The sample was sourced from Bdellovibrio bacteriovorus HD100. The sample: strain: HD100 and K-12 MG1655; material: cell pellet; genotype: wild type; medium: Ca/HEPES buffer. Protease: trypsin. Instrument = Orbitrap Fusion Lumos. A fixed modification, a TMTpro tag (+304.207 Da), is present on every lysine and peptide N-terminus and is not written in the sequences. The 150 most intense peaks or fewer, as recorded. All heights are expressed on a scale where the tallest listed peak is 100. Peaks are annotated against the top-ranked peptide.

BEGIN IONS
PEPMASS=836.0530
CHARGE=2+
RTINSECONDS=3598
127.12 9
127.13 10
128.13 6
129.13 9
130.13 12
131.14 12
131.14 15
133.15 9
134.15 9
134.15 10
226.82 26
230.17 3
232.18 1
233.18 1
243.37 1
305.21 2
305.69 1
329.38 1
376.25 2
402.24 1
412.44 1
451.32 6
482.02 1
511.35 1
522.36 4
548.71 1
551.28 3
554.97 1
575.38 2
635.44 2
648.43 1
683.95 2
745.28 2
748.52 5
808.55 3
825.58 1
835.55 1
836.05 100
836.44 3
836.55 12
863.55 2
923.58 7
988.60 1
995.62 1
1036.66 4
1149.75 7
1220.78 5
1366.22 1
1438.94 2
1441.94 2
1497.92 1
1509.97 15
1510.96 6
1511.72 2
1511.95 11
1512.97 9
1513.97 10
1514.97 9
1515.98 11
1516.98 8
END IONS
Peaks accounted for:
| m/z | ion |
|---|---|
| 451.32 | y1 +K |
| 522.36 | y2 +A |
| 635.44 | y3 +L |
| 748.52 | y4 +L |
| 863.55 | y5 +D |
| 648.43 | y6^2 +K |
| 376.25 | b1 +A |
| 808.55 | b2 +K |
| 923.58 | b3 +D |
| 1036.66 | b4 +L |
| 1149.75 | b5 +L |
| 575.38 | b5^2 |
| 1220.78 | b6 +A |
| 836.05 | prec^2 |
| 305.21 | tag ion |
| 127.12 | reporter ion |
| 127.13 | reporter ion |
| 128.13 | reporter ion |
| 129.13 | reporter ion |
| 130.13 | reporter ion |
| 131.14 | reporter ion |
| 131.14 | reporter ion |
| 133.15 | reporter ion |
| 134.15 | reporter ion |
| 134.15 | reporter ion |
| 836.55 | prec^2 iso1 |
Interpretation: AKDLLAK (prob. 99%)
Calculated mass: 1670.0912 Da | Error: +0.1 ppm | Intensity explained: 65% | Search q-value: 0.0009 | Protein: Regulator protein pilR (pilR, Q6MMW0) | Protein positions: 38-44 | Species: Bdellovibrio bacteriovorus